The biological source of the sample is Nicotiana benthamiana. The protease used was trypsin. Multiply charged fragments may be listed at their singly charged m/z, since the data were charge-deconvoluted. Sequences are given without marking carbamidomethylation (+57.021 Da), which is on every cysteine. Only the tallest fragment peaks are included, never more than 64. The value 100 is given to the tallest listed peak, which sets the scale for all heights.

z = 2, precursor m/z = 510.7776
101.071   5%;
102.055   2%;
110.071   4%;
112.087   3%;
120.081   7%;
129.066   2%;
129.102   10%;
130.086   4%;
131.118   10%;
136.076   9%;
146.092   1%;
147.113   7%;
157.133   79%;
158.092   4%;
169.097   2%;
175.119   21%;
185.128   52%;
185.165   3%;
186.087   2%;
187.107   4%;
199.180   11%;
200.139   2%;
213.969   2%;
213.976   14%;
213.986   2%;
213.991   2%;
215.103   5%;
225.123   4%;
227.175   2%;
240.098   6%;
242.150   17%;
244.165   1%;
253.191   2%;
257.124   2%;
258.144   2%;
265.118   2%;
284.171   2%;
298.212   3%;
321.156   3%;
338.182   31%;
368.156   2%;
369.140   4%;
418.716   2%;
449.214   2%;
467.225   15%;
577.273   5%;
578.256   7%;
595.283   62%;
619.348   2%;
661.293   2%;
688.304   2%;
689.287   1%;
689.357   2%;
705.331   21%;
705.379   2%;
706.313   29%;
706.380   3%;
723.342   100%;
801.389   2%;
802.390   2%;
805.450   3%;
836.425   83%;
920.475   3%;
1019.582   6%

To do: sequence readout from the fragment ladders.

The 2+ precursor ion, m/z 510.7776, has neutral mass 1019.541 Da.

y ladder from the C-terminus, baseline water + proton = 19.018:
y1 175.119: +156.101 = R
y2 338.182: +163.063 = Y
y3 467.225: +129.043 = E
y4 595.283: +128.058 = Q
y5 723.342: +128.059 = Q
y6 836.425: +113.083 = L/I
From the final y ion to the whole peptide (MH+): 184.12 = tentatively A + L/I, order unknown

b ladder, read from the N-terminal end, beginning with a proton (1.007):
b2 185.128: +184.121 = tentatively A + L/I, order unknown
b3 298.212: +113.084 = L/I

So far the sequence reads [184.121]LQQEYR, with masses in place of the unread parts. Read L as L or I.

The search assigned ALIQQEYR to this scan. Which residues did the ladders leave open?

184.121: AL, 184.121 by calculation
Its calculated mass is 1019.540 Da, and the precursor gives 1019.541.

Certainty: 99%
Matched peaks: 101.071 = Q immonium; 102.055 = E immonium; 112.087 = R-NH3 immonium; 136.076 = Y immonium; 157.133 = a2+; 158.092 = y1-NH3+; 175.119 = y1+; 185.128 = b2+; 199.180 = int(LI-CO); 227.175 = int(LI); 242.150 = int(IQ); 257.124 = int(QQ); 298.212 = b3+; 321.156 = y2-NH3+; 338.182 = y2+; 418.716 = y6++; 449.214 = y3-H2O+; 467.225 = y3+; 577.273 = y4-H2O+; 578.256 = y4-NH3+; 595.283 = y4+; 705.331 = y5-H2O+; 706.313 = y5-NH3+; 723.342 = y5+; 836.425 = y6+